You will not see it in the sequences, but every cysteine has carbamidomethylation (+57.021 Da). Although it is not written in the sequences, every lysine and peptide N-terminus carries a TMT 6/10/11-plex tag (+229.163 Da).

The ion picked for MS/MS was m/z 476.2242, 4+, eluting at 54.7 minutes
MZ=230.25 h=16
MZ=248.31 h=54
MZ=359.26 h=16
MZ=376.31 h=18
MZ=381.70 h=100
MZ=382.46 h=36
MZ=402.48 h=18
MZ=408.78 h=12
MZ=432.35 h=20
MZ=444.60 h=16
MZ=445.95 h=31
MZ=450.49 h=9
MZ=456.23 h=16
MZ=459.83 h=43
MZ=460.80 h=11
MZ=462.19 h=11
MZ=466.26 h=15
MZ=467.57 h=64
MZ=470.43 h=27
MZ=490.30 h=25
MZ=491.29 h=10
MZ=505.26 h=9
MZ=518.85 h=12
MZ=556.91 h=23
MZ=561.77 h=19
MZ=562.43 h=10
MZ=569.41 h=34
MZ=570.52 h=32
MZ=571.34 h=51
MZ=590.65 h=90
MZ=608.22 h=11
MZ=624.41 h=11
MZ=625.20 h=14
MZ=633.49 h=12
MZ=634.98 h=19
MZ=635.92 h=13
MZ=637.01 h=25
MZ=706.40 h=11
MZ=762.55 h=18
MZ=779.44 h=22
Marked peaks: 248.31 = y3++; 608.22 = y4; 762.55 = y6; 381.70 = y6++; 450.49 = y7++; 518.85 = y8++; 569.41 = y9++; 633.49 = y10++; 359.26 = b1; 490.30 = b2; 491.29 = b2 13C
Candidate peptides: {"EMFQTHHPGLCCR": "99%"}
PTMs: only the fixed ones | Monoisotopic mass: 1900.8698 Da | Error: -1.1 ppm | Intensity explained: 30% | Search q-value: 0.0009 | Protein match: C2 domain-containing protein (PAPYR_5047, A0ABQ8UQL4) | Species: Paratrimastix pyriformis | Neutral mass: 1900.868 Da | Stretches of unproven order: P8-G9, C11-R13

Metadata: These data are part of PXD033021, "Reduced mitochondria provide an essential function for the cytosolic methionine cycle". Source organism: Paratrimastix pyriformis. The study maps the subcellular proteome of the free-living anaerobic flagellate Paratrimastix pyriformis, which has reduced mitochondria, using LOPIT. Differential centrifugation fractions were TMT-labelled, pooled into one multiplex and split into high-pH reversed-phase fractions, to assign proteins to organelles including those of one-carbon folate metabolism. Sample conditions: material: cells; tmt channels: differential centrifugation subcellular fractions (LOPIT). Proteins were proteolysed with trypsin. Run on Orbitrap Fusion, fragmented with CID. Low-resolution MS/MS; allow 0.5 m/z on fragment masses.